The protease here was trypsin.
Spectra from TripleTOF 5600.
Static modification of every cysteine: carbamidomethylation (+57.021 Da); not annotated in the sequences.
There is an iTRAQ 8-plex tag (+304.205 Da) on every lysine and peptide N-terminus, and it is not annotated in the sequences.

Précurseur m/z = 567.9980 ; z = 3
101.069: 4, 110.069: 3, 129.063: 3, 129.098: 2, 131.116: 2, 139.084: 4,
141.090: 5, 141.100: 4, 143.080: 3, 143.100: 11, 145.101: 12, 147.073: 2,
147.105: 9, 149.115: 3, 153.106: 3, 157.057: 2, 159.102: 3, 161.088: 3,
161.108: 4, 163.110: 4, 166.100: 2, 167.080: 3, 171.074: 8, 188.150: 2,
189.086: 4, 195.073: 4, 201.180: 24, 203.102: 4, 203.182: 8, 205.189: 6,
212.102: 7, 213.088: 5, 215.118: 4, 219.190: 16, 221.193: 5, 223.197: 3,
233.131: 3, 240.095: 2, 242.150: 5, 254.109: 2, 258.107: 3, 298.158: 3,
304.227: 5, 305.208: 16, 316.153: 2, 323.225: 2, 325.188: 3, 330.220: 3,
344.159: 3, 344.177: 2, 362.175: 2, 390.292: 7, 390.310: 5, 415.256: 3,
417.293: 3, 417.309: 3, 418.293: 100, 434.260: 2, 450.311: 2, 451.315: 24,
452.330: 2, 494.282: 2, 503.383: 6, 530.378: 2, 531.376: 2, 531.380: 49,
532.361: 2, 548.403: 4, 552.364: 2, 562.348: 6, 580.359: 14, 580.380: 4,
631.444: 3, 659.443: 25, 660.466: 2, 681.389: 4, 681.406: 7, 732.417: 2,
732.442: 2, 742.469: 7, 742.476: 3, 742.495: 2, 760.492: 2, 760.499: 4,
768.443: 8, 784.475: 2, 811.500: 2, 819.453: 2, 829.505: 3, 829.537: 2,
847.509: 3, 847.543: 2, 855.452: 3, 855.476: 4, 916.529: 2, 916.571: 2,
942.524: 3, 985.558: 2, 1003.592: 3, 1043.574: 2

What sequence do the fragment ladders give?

The precursor's neutral mass is 1700.972 Da, given m/z 567.9980 and charge 3+.

With water plus a proton (19.018) as the starting point, the y ladder from the C-terminus reads:
y1 451.315: +432.297 = K(+304.21)
y2 580.359: +129.044 = E
y3 681.406: +101.047 = T
y4 768.443: +87.037 = S
y5 855.476: +87.033 = S
Step from the final y ion to the whole peptide (MH+): 846.50 = unidentified residues

b fragments, read from the N-terminus, starting with one proton (1.007):
b1 418.293: +417.286 = L/I with the terminal +304.21
b2 531.380: +113.087 = L/I
b3 659.443: +128.063 = Q
b4 760.492: +101.049 = T
b5 847.509: +87.017 = S

Peptide matched to the spectrum: LLQTSSSTEK, computed mass 1700.977 Da. The steps do not tell L from I, so the letters chosen there are not shown by the ladders.

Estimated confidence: near certain, 99%
Interpreted peaks: 451.315 y1; 580.359 y2; 681.406 y3; 768.443 y4; 855.476 y5; 418.293 b1; 531.380 b2; 659.443 b3; 760.492 b4; 847.509 b5; 562.348 y2-H2O; 742.476 b4-H2O; 829.505 b5-H2O; 916.529 b6-H2O; 1003.592 b7-H2O; 503.383 a2; 631.444 a3; 189.086 internal TS; 242.150 internal LQ; 101.069 Q immonium